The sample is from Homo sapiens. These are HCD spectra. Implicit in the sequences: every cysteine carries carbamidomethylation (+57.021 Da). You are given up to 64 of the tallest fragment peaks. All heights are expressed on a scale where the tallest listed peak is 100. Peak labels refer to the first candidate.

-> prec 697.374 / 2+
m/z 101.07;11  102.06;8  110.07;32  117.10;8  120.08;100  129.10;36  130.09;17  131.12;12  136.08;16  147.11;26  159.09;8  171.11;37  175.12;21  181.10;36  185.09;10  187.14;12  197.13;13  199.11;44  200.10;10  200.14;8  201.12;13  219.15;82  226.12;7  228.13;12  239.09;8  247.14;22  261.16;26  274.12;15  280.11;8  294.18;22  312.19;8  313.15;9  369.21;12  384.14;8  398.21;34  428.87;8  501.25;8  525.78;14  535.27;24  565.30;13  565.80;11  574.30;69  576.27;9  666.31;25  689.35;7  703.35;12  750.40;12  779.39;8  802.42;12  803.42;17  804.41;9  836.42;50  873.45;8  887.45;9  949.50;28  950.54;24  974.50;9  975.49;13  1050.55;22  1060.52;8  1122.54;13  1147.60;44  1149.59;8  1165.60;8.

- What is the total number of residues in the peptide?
  Its length is 12 residues.

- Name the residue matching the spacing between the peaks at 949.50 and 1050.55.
  They sit 101.05 apart, and that matches threonine (T) (residue mass 101.05).

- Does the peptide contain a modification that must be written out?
  No, nothing to report.

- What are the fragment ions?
  y1 +K: 147.11
y2 +N: 261.16
y3 +H: 398.21
y4 +H: 535.27
y5 +M: 666.31
y6 +I: 779.39
y7 +G: 836.42
y8 +L: 949.50
y9 +T: 1050.55
y9(2+): 525.78
y10 +P: 1147.60
y10(2+): 574.30
b2 +VF: 247.14
y1-H2O: 129.10
y1-NH3: 130.09
y10-H2O(2+): 565.30
y10-NH3(2+): 565.80
a2: 219.15
int. LG: 171.11
int. PT-H2O: 181.10
int. PT: 199.11
int. PTL-H2O: 294.18
int. PTL: 312.19
int. PTLG: 369.21
Imm-H: 110.07
Imm-F: 120.08

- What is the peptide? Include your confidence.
  #1 VFPTLGIMHHNK	near certain, 99%